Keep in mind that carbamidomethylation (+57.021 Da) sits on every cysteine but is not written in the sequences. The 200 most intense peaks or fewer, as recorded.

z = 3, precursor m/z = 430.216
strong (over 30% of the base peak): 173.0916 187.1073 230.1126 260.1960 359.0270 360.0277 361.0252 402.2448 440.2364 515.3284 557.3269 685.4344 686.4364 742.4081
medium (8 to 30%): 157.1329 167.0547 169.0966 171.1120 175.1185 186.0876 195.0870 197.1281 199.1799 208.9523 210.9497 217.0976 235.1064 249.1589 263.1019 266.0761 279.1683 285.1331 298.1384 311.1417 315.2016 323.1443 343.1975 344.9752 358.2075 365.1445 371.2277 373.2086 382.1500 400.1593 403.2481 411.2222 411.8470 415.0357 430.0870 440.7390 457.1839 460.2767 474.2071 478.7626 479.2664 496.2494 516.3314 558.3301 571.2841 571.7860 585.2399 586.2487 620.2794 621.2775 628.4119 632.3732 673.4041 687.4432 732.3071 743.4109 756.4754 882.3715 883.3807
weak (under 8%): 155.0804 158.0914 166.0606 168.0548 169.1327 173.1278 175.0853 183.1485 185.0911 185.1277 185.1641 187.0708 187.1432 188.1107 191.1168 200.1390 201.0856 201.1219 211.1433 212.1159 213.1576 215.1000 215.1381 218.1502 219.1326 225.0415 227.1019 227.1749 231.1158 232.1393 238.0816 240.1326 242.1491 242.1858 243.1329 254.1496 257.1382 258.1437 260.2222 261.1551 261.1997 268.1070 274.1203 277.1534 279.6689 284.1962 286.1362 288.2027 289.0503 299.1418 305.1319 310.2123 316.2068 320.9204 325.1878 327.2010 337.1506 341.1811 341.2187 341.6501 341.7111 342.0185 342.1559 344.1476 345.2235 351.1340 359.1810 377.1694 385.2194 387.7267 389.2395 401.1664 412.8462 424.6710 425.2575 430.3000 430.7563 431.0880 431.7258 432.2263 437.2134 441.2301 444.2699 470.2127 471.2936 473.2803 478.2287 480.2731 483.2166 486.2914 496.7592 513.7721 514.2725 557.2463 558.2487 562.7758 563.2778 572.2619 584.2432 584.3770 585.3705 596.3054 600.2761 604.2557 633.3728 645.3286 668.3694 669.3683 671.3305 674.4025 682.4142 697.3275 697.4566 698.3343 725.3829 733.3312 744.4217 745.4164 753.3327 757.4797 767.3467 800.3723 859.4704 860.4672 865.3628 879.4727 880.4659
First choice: FDFHGQPAELK
Probability: 99%
Chemical formula: C60H85N15O17
Calculated mass: 1287.6248 Da
Cleavages seen: 9 of 10
Measured neutral mass: 1287.626 Da
Order not fixed by the main ion series: L10-K11
Labelled peaks: 260.1960 y2; 389.2395 y3; 460.2767 y4; 557.3269 y5; 279.1683 y5++; 343.1975 y6++; 742.4081 y7; 879.4727 y8; 440.2364 y8++; 513.7721 y9++; 571.2841 y10++; 263.1019 b2; 274.1203 b4++; 604.2557 b5; 732.3071 b6; 242.1858 y2-H2O; 371.2277 y3-H2O; 668.3694 y6-NH3; 725.3829 y7-NH3; 562.7758 y10-NH3++; 235.1064 a2; 298.1384 PAE internal; 323.1443 HGQ internal; 342.1559 FHG internal; 400.1593 DFH internal; 411.2222 PAEL internal; 457.1839 DFHG internal; 470.2127 FHGQ internal; 261.1997 y2 13C; 279.6689 y5++ 13C; 299.1418 PAE internal 13C; 401.1664 DFH internal 13C; 440.7390 y8++ 13C; 514.2725 y9++ 13C; 558.3301 y5 13C; 571.7860 y10++ 13C; 669.3683 y6-NH3 13C; 743.4109 y7 13C
Likely also present: TAGLIGLGR, charge 2, m/z 429.26; its peaks: 173.0916 b2; 175.1185 y1; 230.1126 b3; 232.1393 y2; 345.2235 y3; 402.2448 y4; 515.3284 y5; 628.4119 y6; 685.4344 y7; 756.4754 y8

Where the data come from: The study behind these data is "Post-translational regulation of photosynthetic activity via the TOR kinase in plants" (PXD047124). This one is from Nicotiana benthamiana. The sample: material: leaf; treatment: biotin labelling; time: 2 h; extract: streptavidin enrichment of biotinylated proteins. Digest: trypsin. Instrument: Q Exactive; fragmentation: HCD.